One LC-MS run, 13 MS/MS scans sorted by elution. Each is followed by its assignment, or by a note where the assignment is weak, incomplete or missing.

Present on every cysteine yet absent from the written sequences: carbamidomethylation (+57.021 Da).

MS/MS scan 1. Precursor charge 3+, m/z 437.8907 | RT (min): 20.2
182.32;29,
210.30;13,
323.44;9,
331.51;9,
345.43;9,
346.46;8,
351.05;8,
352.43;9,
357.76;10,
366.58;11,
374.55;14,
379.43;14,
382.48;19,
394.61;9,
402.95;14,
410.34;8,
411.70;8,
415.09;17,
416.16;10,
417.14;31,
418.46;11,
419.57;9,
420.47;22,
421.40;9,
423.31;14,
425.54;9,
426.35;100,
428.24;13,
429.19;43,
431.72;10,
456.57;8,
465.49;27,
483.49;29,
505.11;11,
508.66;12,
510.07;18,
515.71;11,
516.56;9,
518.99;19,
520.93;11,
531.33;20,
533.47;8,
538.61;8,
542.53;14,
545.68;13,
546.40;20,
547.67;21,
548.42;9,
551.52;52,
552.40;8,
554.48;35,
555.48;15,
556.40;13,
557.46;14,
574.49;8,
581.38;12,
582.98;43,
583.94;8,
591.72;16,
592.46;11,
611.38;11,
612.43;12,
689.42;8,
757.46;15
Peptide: QQQVESEHKAK, probability 40%
What each peak is: y4 or b8^2 (483.49) | b9-H2O^2 (538.61) | b9^2 (547.67) | y10^2 (592.46) | y5 (612.43)

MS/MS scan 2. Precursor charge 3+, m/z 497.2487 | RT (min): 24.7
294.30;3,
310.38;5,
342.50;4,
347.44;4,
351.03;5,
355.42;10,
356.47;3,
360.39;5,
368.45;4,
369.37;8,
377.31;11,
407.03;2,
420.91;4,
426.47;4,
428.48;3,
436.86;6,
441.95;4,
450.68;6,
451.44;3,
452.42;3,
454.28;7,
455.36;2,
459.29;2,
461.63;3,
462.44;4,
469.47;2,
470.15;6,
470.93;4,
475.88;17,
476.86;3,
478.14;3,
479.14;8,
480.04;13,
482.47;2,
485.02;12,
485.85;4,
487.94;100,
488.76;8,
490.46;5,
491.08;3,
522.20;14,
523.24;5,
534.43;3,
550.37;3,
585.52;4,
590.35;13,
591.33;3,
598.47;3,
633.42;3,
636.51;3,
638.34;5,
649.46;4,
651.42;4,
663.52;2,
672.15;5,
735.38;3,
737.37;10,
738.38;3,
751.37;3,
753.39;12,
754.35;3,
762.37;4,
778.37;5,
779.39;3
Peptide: TSSHGPAVYSEVQK, probability 70%
What each peak is: y6^2 (377.31) | b5 (470.15) | y5 (590.35) | y5+i (591.33) | b7 (638.34) | b8 (737.37) | b8+i (738.38) | y6 (753.39) | y6+i (754.35)

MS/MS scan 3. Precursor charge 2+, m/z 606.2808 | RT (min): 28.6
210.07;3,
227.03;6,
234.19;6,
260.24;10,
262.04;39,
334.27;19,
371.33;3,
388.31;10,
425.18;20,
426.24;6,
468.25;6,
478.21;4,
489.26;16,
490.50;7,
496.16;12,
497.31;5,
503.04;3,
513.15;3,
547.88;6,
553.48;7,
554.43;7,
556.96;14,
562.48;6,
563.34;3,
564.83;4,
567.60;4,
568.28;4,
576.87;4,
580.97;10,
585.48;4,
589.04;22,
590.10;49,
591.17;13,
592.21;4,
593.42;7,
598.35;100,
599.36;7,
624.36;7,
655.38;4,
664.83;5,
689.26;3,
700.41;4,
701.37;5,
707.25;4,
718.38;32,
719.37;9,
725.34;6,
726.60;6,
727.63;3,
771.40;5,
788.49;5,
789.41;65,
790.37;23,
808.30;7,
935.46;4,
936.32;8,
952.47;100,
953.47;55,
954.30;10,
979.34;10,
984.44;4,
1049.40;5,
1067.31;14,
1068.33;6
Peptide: none found

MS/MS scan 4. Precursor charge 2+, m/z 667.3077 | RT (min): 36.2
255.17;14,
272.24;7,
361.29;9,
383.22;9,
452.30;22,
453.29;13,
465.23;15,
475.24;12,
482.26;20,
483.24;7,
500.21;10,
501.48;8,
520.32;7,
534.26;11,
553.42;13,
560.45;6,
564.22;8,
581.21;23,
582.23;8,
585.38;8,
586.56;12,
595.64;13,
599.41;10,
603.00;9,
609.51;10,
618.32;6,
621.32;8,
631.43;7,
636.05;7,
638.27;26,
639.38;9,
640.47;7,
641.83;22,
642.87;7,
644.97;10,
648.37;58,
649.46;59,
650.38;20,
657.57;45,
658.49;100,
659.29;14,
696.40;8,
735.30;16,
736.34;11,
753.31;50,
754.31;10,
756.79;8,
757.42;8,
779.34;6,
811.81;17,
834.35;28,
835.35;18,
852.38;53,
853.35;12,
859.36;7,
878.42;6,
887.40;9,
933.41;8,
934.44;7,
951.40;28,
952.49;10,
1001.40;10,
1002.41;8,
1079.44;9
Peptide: no confident match

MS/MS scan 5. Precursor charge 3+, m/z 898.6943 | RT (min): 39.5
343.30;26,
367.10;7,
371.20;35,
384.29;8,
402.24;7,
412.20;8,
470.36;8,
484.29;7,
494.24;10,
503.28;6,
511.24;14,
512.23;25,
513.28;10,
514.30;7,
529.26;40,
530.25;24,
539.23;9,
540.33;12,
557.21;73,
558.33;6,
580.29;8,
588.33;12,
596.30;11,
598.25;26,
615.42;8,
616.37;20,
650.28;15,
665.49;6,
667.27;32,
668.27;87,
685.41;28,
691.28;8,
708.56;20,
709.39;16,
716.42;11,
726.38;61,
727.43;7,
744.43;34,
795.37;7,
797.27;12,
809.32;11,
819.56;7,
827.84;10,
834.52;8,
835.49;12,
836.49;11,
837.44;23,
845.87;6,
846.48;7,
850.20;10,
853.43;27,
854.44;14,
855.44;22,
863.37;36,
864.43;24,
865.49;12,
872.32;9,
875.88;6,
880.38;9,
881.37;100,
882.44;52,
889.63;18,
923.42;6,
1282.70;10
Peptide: unidentified

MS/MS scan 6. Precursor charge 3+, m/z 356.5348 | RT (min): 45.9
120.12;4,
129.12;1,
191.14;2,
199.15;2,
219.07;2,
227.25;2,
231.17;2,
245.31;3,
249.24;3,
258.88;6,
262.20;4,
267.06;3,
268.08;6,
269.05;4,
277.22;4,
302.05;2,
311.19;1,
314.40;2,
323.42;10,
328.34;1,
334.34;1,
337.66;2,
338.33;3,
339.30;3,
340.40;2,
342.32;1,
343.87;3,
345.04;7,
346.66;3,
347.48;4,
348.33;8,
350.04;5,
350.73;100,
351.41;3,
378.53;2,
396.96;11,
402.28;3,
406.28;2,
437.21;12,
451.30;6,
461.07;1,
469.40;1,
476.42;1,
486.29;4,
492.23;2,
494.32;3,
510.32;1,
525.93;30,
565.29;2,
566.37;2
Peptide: no confident match

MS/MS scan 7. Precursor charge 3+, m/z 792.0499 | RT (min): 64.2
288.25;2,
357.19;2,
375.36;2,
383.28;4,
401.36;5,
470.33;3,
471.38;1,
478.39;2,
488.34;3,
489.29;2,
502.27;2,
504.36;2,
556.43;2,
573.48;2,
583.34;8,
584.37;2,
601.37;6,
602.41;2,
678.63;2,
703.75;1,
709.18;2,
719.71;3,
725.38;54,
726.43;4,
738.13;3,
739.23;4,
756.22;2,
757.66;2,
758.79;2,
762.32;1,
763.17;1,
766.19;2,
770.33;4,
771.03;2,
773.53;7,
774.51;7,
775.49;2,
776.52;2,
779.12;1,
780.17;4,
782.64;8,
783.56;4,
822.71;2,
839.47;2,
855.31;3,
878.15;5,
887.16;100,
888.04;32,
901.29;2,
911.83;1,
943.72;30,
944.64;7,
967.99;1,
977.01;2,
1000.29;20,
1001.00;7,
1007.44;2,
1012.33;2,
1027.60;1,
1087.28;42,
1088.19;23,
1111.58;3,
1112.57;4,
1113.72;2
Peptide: no confident match

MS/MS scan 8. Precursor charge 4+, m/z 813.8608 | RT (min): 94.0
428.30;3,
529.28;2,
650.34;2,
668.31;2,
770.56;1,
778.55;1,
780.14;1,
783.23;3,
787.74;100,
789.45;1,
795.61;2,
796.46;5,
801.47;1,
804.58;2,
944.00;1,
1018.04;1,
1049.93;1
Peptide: none found

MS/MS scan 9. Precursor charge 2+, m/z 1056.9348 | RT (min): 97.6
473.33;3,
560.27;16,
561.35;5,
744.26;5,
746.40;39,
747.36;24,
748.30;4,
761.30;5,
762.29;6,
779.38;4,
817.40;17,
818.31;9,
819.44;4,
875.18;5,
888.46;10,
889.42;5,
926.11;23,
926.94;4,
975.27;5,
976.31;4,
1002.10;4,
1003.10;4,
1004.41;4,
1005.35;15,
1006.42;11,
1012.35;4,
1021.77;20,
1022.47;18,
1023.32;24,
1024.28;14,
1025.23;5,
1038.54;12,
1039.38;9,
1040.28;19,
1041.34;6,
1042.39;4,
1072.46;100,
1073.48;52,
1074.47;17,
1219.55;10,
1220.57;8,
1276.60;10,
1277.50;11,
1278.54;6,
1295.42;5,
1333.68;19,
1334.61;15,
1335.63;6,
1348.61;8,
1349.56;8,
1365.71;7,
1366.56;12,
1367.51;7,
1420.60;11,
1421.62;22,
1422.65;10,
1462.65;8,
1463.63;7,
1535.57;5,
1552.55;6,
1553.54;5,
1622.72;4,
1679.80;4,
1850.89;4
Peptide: TCGNGCEGGFPSAAWSYYK via the M+1 peak, probability 90%
Bond coverage: 13 of 18
What each peak is: y3 (473.33) | y4 (560.27) | y4+i (561.35) | y5 (746.40) | y5+i (747.36) | b7-H2O (761.30) | b7-NH3 (762.29) | b7 (779.38) | y6 (817.40) | b9-H2O (875.18) | y7 (888.46) | y7+i (889.42) | y17^2 (926.11) | a10 (1012.35) | b10-H2O (1022.47) | b10-NH3 (1023.32) | b10-NH3+i (1024.28) | b10 (1040.28) | b10+i (1041.34) | y9 (1072.46) | y9+i (1073.48) | y10 (1219.55) | y10+i (1220.57) | y11 (1276.60) | b13-H2O (1277.50) | b13 (1295.42) | y12 (1333.68) | y12+i (1334.61) | b14-H2O (1348.61) | b14 (1366.56) | b14+i (1367.51) | y13 (1462.65) | y13+i (1463.63) | b15-NH3 (1535.57) | b15 (1552.55) | b15+i (1553.54) | y14 (1622.72) | y15 (1679.80) | y17 (1850.89)

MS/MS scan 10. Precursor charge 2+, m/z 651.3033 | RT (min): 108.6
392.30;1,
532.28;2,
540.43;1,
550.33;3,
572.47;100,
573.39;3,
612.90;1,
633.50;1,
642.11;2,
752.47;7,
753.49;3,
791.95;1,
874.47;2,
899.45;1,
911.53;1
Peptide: SAPFM[Oxidation]PDAFFR, probability 90%
Bond coverage: 3 of 10
What each peak is: y4 (540.43) | b5 (550.33) | y9^2 (572.47) | y6 (752.47) | y6+i (753.49)

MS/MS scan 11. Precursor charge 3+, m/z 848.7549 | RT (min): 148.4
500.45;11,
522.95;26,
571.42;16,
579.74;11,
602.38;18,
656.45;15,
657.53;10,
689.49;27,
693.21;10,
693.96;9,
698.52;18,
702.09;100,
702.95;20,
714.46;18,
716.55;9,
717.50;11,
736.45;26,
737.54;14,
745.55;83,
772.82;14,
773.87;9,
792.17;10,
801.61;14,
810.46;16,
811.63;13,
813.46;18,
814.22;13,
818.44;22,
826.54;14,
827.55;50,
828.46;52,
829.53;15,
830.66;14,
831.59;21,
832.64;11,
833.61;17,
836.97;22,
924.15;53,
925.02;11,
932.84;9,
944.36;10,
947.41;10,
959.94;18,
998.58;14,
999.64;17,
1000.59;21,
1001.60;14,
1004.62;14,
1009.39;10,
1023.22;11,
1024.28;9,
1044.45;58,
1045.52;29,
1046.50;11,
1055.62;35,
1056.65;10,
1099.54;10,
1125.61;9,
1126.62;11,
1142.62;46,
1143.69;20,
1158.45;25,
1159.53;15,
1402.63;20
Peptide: GLSLQQAFPLSPFNPEESGANANR, probability 99%
Bond coverage: 11 of 23
What each peak is: y10^2 (522.95) | y11^2 (579.74) | y6 (602.38) | y7 (689.49) | b7 (698.52) | y13^2 (702.09) | y14^2 (745.55) | y8 (818.44) | b8-H2O (827.55) | b8-NH3 (828.46) | b8-NH3+i (829.53) | y17^2 (924.15) | y9 (947.41) | y18^2 (959.94) | b19^2 (1000.59) | y10 (1044.45) | y10+i (1045.52) | b10 (1055.62) | b10+i (1056.65) | b11-NH3 (1125.61) | b11 (1142.62) | b11+i (1143.69) | y11 (1158.45) | y11+i (1159.53) | y13 (1402.63)

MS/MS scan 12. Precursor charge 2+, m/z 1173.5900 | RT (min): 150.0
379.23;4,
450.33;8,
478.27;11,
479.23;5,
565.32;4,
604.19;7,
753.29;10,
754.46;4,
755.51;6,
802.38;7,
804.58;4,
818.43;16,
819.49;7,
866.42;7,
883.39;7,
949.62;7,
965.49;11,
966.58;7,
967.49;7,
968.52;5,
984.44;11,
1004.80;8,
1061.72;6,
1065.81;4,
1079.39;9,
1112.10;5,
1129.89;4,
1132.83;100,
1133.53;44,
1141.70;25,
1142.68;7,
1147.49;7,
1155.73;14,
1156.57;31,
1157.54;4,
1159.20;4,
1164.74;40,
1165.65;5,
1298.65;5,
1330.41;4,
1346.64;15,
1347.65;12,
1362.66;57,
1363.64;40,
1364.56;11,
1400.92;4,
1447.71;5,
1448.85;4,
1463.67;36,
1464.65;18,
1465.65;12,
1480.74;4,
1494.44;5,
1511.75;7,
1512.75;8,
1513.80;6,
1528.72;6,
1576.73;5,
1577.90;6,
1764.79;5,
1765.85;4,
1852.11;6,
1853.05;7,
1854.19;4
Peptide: QPIGVSGMITPWNFPNAM[Oxidation]ITR, probability 90%
Bond coverage: 8 of 20
What each peak is: b4-NH3 (379.23) | b5-NH3 (478.27) | b5-NH3+i (479.23) | b6-NH3 (565.32) | b8-NH3 (753.29) | b8-NH3+i (754.46) | y7 (818.43) | y7+i (819.49) | b9-NH3 (866.42) | b9 (883.39) | y8 (965.49) | b10-NH3 (967.49) | b10-NH3+i (968.52) | b10 (984.44) | y18^2 (1004.80) | y9 (1079.39) | prec-H2O^2 (1164.74) | y11 (1362.66) | y11+i (1363.64) | y12 (1463.67) | y12+i (1464.65) | b14-NH3 (1511.75) | b14-NH3+i (1512.75) | b14 (1528.72) | y13 (1576.73) | y15 (1764.79) | y15+i (1765.85)

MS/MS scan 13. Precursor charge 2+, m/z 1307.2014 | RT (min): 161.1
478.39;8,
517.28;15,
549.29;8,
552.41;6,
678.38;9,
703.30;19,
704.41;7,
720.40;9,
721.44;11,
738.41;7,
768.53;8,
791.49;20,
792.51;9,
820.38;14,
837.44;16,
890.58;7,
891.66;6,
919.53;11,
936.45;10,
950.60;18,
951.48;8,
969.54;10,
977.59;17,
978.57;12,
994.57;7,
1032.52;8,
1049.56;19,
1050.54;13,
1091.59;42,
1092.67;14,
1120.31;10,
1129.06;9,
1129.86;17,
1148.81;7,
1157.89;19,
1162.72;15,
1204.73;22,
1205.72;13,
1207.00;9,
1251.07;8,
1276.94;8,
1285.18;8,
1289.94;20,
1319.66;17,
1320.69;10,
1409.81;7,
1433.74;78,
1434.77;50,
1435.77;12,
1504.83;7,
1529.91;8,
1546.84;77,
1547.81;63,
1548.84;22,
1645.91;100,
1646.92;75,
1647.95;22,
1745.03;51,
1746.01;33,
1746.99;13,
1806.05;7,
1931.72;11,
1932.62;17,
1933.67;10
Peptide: LSVGPQTWVVLNDINSVLEAMVTK, probability 99%
Bond coverage: 15 of 23
What each peak is: y4 (478.39) | y5 (549.29) | y6 (678.38) | y7 (791.49) | y7+i (792.51) | y8 (890.58) | b9-H2O (950.60) | y9 (977.59) | y9+i (978.57) | b10-H2O (1049.56) | y10 (1091.59) | y10+i (1092.67) | y20-H2O^2 (1120.31) | y20^2 (1129.06) | y21-H2O^2 (1148.81) | y21^2 (1157.89) | b11-H2O (1162.72) | y11 (1204.73) | y11+i (1205.72) | y12 (1319.66) | y12+i (1320.69) | b13 (1409.81) | y13 (1433.74) | y13+i (1434.77) | b14-H2O (1504.83) | y14-NH3 (1529.91) | y14 (1546.84) | y14+i (1547.81) | y15 (1645.91) | y15+i (1646.92) | y16 (1745.03) | y16+i (1746.01) | b17-NH3 (1806.05)

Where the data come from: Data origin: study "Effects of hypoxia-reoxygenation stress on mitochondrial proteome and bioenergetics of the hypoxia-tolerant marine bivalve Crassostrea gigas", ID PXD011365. Sample from Magallana gigas. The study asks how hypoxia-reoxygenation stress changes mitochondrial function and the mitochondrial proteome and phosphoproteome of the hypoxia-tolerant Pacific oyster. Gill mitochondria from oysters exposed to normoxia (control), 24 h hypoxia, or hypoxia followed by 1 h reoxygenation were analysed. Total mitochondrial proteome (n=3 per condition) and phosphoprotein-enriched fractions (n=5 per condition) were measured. Proteolysis: trypsin. Ions fragmented via CID. Expect fragment mass errors of up to 0.5 m/z.